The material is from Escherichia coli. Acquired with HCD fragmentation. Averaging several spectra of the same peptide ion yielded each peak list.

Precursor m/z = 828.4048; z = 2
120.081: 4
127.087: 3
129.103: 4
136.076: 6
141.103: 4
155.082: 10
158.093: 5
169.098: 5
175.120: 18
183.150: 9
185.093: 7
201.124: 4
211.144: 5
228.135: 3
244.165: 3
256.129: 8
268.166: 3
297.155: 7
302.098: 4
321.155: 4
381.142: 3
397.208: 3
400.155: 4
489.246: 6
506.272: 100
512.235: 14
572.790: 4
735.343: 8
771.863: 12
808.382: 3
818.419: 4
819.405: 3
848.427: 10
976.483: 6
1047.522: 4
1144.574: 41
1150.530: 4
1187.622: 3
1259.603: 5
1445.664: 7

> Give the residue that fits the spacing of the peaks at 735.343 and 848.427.
Taking the difference yields 113.084, in agreement with leucine or isoleucine (L/I), residue mass 113.084.

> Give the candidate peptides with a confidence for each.
LPGEDPAQLNDPAYR - 99%

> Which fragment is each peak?
506.272 [y4]; 1144.574 [y10]; 175.120 [y1]; 512.235 [b5]; 771.863 [y14^2]; 155.082 [internal PG]; 848.427 [y7]; 183.150 [a2]; 735.343 [y6]; 297.155 [internal PAQ]; 1445.664 [y13]; 976.483 [y8]; 489.246 [y4-NH3]; 136.076 [imm(Y)]; 169.098 [internal PA]; 1259.603 [y11]; 211.144 [b2]; 158.093 [y1-NH3]; 1150.530 [b11]; 302.098 [internal GED]; 321.155 [y2-NH3]; 141.103 [internal PA-CO]; 572.790 [y10^2]; 1047.522 [y9]; 397.208 [b4]; 127.087 [internal PG-CO]; 268.166 [b3]; 808.382 [b8]; 228.135 [internal LN]; 819.405 [precursor-H2O^2]